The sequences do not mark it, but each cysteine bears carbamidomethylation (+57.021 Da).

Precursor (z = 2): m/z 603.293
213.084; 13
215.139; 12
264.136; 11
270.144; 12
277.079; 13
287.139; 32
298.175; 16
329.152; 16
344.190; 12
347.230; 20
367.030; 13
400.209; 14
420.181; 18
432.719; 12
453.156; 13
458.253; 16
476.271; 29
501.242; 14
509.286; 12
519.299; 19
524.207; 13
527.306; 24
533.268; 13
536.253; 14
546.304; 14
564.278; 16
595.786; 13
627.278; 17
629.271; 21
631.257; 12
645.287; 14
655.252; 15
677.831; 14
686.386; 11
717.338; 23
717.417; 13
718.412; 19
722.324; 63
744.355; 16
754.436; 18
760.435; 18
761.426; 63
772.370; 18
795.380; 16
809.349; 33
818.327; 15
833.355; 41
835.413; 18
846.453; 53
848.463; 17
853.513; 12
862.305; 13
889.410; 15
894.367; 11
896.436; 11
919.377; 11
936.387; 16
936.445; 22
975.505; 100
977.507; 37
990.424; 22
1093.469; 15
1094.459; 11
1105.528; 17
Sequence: TEEELQELSK 99%
Molecular formula: C50H84N12O22
Calculated monoisotopic mass: 1204.5823 Da
Intensity explained: 18%
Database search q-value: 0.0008
Protein's organism: Mus musculus
Observed mass: 1204.571 Da
Fragment annotation: [(213.084, "b_2-H2O+"), (347.230, "y_3+"), (476.271, "y_4+"), (717.417, "y_6+"), (846.453, "y_7+"), (975.505, "y_8+")]

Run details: Taxon: Mus musculus. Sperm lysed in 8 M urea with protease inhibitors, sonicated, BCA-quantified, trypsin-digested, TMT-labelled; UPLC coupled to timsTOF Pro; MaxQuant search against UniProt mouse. Conditions of this sample: material: sperm from caudal epididymis; time: 8 weeks old; multiplexed genotypes: Tmem232 knockout and wild type. Proteins were cut into peptides with trypsin. Source instrument: timsTOF Pro. Where isotope peaks gave a fragment's charge, it was converted to its singly charged m/z.